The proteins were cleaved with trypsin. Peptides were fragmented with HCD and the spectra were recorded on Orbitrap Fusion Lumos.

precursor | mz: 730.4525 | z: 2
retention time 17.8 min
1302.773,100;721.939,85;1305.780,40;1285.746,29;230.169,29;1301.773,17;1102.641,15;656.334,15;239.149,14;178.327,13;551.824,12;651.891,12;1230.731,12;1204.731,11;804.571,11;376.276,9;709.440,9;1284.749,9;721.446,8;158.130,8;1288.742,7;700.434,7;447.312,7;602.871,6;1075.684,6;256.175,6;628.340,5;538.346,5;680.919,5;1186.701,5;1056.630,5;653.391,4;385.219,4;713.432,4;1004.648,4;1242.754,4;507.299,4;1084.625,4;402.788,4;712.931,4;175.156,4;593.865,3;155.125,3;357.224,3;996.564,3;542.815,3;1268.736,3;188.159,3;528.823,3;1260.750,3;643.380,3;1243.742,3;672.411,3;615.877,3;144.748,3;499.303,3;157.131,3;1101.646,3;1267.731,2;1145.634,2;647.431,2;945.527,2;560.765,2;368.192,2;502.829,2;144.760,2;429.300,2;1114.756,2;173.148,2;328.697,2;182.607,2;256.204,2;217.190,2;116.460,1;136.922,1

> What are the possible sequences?
VREAAEK(+229.16)AK(+229.16)
Chance of being right: 0.99

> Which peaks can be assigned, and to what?
intact tag 230.169, b(2)-NH3 239.149, b(2) 256.175, a(3) 357.224, b(3)-NH3 368.192, y(1) 376.276, b(3) 385.219, y(2)-H2O 429.300, y(2) 447.312, y(5) 2+ 502.829, b(7) 2+ 507.299, y(6) 2+ 538.346, b(8) 2+ 542.815, y(7)-H2O 2+ 593.865, y(7) 2+ 602.871, a(6) 628.340, b(6) 656.334, y(8)-NH3 2+ 672.411, y(8) 2+ 680.919, precursor-H2O 2+ 721.446, precursor-NH3 2+ 721.939, y(3) 804.571, b(7)-NH3 996.564, y(5) 1004.648, a(8) 1056.630, y(6) 1075.684, b(8) 1084.625, y(7)-H2O 1186.701, y(7) 1204.731

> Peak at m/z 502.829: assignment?
The m/z 502.829 peak is y(5) 2+, meaning the last 5 residues (AEKAK), charge 2+.

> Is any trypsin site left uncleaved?
Total missed: 2 (after R2 and K7).